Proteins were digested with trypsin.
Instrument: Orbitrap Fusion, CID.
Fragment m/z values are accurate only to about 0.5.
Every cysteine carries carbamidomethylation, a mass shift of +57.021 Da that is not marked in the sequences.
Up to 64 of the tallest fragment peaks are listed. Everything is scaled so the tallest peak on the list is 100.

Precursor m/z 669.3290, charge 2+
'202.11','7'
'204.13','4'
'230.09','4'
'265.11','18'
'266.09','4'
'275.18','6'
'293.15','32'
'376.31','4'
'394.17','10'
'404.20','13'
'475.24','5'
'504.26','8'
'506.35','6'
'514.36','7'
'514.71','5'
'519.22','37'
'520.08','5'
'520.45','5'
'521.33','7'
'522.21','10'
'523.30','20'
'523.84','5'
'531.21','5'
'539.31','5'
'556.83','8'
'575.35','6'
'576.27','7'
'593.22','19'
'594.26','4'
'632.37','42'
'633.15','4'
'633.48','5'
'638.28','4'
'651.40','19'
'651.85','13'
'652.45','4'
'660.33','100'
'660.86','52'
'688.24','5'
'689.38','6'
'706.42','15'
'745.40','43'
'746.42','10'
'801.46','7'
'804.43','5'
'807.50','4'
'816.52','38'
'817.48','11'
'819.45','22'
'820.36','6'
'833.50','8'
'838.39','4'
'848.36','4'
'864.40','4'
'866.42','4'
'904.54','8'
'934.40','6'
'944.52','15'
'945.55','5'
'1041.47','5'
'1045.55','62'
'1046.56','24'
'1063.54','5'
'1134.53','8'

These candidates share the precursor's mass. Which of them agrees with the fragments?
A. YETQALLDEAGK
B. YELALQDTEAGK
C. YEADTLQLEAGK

A - YETQALLDEAGK. In terms of matched b and y ions, the counts are 19 for A, 10 for B and 9 for C.

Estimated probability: 99%
Fragment assignments: y(2) (204.13), a(2) (265.11), b(2) (293.15), b(3) (394.17), y(4) (404.20), b(4)-H2O (504.26), y(5) (519.22), y(5) isotope (520.08), b(4) (522.21), y(10)²⁺ (523.30), b(5)-H2O (575.35), b(5)-NH3 (576.27), b(5) (593.22), b(5) isotope (594.26), y(6) (632.37), precursor-H2O²⁺ (660.33), b(6)-H2O (688.24), b(6)-NH3 (689.38), b(6) (706.42), y(7) (745.40), y(7) isotope (746.42), b(7)-H2O (801.46), y(8) (816.52), y(8) isotope (817.48), b(7) (819.45), b(7) isotope (820.36), b(8) (934.40), y(9) (944.52), y(9) isotope (945.55), y(10) (1045.55), y(10) isotope (1046.56), b(9) (1063.54), b(10) (1134.53)